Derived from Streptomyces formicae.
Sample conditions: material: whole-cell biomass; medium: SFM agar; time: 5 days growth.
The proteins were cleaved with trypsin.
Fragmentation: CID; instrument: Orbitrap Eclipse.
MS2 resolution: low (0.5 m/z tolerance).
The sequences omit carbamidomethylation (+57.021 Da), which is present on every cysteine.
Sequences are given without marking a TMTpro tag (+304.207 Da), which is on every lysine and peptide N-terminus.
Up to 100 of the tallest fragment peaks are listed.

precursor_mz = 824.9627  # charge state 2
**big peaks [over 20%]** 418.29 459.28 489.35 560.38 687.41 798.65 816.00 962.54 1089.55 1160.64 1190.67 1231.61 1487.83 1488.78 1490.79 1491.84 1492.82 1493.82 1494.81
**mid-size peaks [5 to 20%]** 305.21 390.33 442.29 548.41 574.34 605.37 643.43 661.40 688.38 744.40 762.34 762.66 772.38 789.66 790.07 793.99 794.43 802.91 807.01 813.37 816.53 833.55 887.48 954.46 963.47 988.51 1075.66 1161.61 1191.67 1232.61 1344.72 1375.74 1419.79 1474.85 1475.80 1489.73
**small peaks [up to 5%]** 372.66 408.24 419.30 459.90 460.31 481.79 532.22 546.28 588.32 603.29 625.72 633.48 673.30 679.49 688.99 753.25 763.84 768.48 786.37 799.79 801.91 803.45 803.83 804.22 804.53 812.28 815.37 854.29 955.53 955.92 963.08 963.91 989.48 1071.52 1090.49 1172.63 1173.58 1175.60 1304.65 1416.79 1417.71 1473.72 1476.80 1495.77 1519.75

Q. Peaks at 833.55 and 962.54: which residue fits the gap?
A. gap=128.99; residue=glutamate (E); residue mass=129.04

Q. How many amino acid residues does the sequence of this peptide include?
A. It has 13 residues.

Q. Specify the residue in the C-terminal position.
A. Arginine (R)

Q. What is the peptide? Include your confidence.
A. LAATTAELDNAVR
Estimated probability: 99%

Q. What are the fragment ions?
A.
a1: 390.33
b1: 418.29
b1 iso1: 419.30
y4-17: 442.29
y4: 459.28
b2: 489.35
b3: 560.38
y5: 574.34
a4: 633.48
b4-18: 643.43
b4: 661.40
y6: 687.41
b5-18: 744.40
b5: 762.34
p-18(2+): 816.00
b6: 833.55
y8: 887.48
b7: 962.54
y9: 988.51
y9 iso1: 989.48
y10-18: 1071.52
b8: 1075.66
y10: 1089.55
y10 iso1: 1090.49
y11: 1160.64
y11 iso1: 1161.61
b9-18: 1172.63
b9: 1190.67
b9 iso1: 1191.67
y12: 1231.61
y12 iso1: 1232.61
b10: 1304.65
b11: 1375.74
b12: 1474.85
b12 iso1: 1475.80